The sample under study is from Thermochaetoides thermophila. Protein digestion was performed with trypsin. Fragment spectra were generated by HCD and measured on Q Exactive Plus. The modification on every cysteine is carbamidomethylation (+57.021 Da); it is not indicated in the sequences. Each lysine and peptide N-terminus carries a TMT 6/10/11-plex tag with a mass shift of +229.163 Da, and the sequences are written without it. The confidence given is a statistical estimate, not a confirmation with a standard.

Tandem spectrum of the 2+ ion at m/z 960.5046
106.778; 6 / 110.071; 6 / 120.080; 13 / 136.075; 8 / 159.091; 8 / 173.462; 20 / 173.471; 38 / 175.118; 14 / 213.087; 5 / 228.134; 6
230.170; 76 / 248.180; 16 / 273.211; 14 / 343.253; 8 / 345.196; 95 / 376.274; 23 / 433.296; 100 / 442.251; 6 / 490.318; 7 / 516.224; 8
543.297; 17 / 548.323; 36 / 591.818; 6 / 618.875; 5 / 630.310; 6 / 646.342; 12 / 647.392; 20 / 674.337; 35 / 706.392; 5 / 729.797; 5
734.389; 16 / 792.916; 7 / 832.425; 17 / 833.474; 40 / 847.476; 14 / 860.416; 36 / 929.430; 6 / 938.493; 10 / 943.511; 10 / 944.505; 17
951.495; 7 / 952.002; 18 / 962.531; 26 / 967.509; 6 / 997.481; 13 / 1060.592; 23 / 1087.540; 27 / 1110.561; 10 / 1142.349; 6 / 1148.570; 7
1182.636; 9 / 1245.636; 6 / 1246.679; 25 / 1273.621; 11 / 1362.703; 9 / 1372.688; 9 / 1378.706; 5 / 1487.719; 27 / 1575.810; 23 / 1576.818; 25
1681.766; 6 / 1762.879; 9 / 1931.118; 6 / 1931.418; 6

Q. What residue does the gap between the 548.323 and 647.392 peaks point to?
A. The residue matching the gap of 99.069 is valine (V), residue mass 99.068.

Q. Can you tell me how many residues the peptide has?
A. Its length is 12 residues.

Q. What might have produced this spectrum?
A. DPTMWVQWVDGK
Est. probability: 99%

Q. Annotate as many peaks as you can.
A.
* 376.274 = y1
* 433.296 = y2
* 548.323 = y3
* 647.392 = y4
* 833.474 = y5
* 1060.592 = y7
* 1246.679 = y8
* 1575.810 = y11
* 345.196 = b1
* 442.251 = b2
* 543.297 = b3
* 674.337 = b4
* 860.416 = b5
* 1087.540 = b7
* 1273.621 = b8
* 1372.688 = b9
* 1487.719 = b10
* 943.511 = y6-H2O
* 944.505 = y6-NH3
* 646.342 = a4
* 832.425 = a5
* 951.495 = parent-H2O^2+
* 952.002 = parent-NH3^2+
* 228.134 = int VQ
* 516.224 = int PTMW
* 159.091 = Imm-W
* 230.170 = tag ion
* 1576.818 = y11 M+1

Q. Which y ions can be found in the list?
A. y1, y2, y3, y4, y5, y7, y8 and y11.

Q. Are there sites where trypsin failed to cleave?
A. No.

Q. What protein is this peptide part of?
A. Endoplasmic reticulum-Golgi intermediate compartment protein (CTHT_0063020, G0SEA1, Chaetomium thermophilum), residues 126 to 137.